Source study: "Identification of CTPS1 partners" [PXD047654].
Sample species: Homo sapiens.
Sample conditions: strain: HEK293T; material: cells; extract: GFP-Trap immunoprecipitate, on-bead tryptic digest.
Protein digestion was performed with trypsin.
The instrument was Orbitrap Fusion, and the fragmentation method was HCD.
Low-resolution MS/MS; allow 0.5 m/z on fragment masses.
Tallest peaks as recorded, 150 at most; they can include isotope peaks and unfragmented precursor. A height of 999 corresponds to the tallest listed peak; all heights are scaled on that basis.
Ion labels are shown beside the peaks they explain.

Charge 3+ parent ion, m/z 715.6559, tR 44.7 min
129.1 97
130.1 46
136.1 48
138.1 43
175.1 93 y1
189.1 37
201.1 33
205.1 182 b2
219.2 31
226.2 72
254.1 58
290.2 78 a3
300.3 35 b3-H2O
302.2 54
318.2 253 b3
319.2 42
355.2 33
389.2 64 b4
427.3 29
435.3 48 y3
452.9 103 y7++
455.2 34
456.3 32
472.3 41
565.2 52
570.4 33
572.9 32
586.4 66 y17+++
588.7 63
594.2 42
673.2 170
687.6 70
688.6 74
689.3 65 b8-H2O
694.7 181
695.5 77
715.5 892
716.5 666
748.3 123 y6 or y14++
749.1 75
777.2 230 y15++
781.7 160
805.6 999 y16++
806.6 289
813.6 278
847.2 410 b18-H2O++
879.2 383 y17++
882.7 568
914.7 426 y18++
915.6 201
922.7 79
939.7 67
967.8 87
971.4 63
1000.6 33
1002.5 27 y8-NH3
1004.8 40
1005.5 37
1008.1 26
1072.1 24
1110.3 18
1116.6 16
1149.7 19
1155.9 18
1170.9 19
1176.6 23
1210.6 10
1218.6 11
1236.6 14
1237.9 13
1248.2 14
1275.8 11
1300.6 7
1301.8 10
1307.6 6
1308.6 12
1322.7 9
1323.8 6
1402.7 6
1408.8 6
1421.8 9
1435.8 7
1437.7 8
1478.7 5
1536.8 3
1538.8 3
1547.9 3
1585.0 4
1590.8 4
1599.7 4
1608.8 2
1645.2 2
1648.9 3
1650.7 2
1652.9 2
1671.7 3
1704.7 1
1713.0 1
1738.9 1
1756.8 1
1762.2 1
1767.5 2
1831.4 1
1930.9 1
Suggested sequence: M[+15.9949]GLAM[+15.9949]GGGGGASFDRAIEMER
Match confidence: 90%
Modified residues: oxidation on M1 and oxidation on M5
Chemical formula: C86H141N27O31S3
Precursor mass error: +0.5 ppm
Share of listed intensity explained: 40%
Bonds covered: 8 of 20
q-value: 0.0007
Taxon: Homo sapiens
Neutral mass: 2143.946 Da
Residues the ladder does not order: M1-G2, G7-D14, R15-E18, M19-E20